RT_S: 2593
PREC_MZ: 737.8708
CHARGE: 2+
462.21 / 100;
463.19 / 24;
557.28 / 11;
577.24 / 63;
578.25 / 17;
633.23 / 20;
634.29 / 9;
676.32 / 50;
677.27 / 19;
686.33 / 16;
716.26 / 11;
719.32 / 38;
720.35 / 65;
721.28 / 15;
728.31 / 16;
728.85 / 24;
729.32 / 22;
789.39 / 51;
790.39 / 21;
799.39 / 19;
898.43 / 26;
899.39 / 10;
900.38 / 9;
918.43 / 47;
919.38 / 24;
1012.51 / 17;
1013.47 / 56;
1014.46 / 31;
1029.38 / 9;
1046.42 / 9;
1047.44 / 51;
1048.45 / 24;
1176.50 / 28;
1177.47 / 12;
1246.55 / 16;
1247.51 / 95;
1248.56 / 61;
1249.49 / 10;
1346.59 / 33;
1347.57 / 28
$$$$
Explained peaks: 462.21 y(4), 463.19 y(4) iso1, 557.28 b(5), 577.24 y(5), 578.25 y(5) iso1, 676.32 y(6), 677.27 y(6) iso1, 686.33 b(6), 728.85 precursor-H2O++, 789.39 y(7), 790.39 y(7) iso1, 799.39 b(7), 898.43 b(8), 899.39 b(8) iso1, 918.43 y(8), 919.38 y(8) iso1, 1013.47 b(9), 1014.46 b(9) iso1, 1029.38 y(9)-H2O, 1047.44 y(9), 1048.45 y(9) iso1, 1176.50 y(10), 1177.47 y(10) iso1, 1247.51 y(11), 1248.56 y(11) iso1, 1346.59 y(12), 1347.57 y(12) iso1
Interpretation: KVAEQ(deam)ELVDASER [98%]
Modifications: deamidation on Q5 | Matched intensity: 79% | Bonds covered: 9 of 12 | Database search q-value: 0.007 | Observed mass: 1473.727 Da | Order not shown by the fragments: A10-R13

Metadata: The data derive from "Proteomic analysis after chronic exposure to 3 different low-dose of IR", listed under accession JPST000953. The study examines how chronic exposure to low-dose ionizing radiation changes the whole-body proteome of medaka fish. Fish were exposed for 190 days to one of three dose rates (2.25, 21.01 or 204.3 mGy/day), and whole-body proteomes were analysed. Sample conditions: organism: Oryzias latipes; material: whole body. Protein digestion was performed with trypsin. Fragments were measured at unit resolution, so match them within 0.5 m/z.